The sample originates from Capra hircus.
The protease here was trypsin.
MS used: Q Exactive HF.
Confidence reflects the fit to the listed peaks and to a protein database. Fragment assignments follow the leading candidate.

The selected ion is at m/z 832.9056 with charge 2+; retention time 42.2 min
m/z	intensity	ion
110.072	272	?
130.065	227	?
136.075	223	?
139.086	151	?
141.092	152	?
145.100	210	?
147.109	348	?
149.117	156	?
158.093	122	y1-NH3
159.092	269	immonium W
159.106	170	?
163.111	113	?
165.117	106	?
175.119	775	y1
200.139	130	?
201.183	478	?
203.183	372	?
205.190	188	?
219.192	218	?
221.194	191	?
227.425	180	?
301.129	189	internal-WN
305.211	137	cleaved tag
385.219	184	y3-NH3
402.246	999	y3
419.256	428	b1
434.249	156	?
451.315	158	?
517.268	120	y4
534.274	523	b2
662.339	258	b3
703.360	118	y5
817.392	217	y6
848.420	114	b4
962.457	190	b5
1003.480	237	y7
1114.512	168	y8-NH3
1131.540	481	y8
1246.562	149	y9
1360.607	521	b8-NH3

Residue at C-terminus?
Arginine, i.e. R.

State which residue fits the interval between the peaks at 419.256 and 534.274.
Gap of 115.018 observed, consistent with residue mass 115.027 for aspartate (D).

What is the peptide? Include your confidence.
- (+304.21)-NDQWNWDNIR [high, 99%]

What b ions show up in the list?
b1, b2, b3, b4 and b5.

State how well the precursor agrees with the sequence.
Calculated m/z: 832.9078; error: -2.6 ppm.

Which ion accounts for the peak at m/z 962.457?
It is b5 at m/z 962.457: the first 5 residues (NDQWN), charge 1+.

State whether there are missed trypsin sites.
No, none.